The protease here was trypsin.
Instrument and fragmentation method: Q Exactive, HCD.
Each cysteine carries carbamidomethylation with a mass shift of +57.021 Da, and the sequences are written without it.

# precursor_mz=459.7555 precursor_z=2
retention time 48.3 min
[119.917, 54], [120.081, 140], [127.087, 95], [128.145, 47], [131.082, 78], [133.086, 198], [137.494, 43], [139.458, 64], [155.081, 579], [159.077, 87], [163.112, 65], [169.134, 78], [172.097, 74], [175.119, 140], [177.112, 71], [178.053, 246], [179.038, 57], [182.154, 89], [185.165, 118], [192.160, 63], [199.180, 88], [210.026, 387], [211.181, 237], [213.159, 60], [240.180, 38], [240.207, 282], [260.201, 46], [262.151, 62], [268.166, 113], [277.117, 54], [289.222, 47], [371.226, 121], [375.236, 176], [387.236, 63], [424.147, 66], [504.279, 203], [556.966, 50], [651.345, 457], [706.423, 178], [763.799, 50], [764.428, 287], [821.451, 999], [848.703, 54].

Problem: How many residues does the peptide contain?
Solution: The peptide is 8 residues long.

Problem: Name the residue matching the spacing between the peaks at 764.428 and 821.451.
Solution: The peaks are 57.023 apart, matching glycine (G) with residue mass 57.021.

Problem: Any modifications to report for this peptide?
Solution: No, there is none to report.

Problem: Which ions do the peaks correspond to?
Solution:
y1 +R 175.119
y2 +S 262.151
y3 +L 375.236
y4 +E 504.279
y5 +F 651.345
y6 +L 764.428
y7 +G 821.451
b2 +PG 155.081
b3 +L 268.166
a2 127.087
int(FE) 277.117
imm F 120.081

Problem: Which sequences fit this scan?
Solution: PGLFELSR
Confidence: confident
Competing matches: none close

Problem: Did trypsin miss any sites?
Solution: No missed sites.

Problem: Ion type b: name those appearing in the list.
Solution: b2 and b3.